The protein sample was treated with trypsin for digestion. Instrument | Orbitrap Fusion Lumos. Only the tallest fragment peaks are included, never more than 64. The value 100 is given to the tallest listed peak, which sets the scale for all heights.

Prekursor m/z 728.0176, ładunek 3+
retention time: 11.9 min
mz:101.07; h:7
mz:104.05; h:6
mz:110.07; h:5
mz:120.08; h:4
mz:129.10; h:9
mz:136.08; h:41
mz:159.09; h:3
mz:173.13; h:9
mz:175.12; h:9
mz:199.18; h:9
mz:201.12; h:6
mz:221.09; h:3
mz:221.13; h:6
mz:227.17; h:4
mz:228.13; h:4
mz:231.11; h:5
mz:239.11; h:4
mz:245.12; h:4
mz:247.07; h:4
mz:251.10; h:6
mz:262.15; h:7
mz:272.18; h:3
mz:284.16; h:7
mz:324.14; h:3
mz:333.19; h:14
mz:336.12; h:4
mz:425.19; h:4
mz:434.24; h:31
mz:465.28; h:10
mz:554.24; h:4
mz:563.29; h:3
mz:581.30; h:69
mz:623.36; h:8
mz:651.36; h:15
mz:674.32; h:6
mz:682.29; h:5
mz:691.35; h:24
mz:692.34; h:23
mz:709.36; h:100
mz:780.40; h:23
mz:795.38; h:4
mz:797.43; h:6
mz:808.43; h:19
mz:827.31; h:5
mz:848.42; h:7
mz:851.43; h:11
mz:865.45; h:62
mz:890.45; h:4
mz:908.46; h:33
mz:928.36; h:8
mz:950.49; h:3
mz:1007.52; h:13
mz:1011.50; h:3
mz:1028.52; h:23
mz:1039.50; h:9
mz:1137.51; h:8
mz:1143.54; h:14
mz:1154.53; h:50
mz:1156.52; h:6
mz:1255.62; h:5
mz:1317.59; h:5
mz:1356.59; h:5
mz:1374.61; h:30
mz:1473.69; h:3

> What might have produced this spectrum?
LLTHWEQMDYGVQFTASR
P(correct): 0.99
Alternatives: n/a

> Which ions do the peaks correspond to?
Imm-Q = 101.07, Imm-M = 104.05, Imm-H = 110.07, Imm-F = 120.08, Imm-Y = 136.08, Imm-W = 159.09, y(1) = 175.12, a(2) = 199.18, int YG = 221.09, b(2) = 227.17, int VQ = 228.13, int TH = 239.11, y(2)-NH3 = 245.12, int MD = 247.07, y(2) = 262.15, int HW = 324.14, y(3) = 333.19, int DYG = 336.12, int THW = 425.19, y(4) = 434.24, b(4) = 465.28, int THWE = 554.24, y(5)-H2O = 563.29, y(5) = 581.30, a(5) = 623.36, b(5) = 651.36, y(6)-H2O = 691.35, y(6)-NH3 = 692.34, y(6) = 709.36, b(6) = 780.40, y(7) = 808.43, y(8)-NH3 = 848.42, y(8) = 865.45, b(7)-H2O = 890.45, b(7) = 908.46, y(9) = 1028.52, b(8) = 1039.50, b(9)-NH3 = 1137.51, y(10) = 1143.54, b(9) = 1154.53, b(10) = 1317.59, b(11)-H2O = 1356.59, b(11) = 1374.61, b(12) = 1473.69

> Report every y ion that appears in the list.
y1, y2, y3, y4, y5, y6, y7, y8, y9 and y10.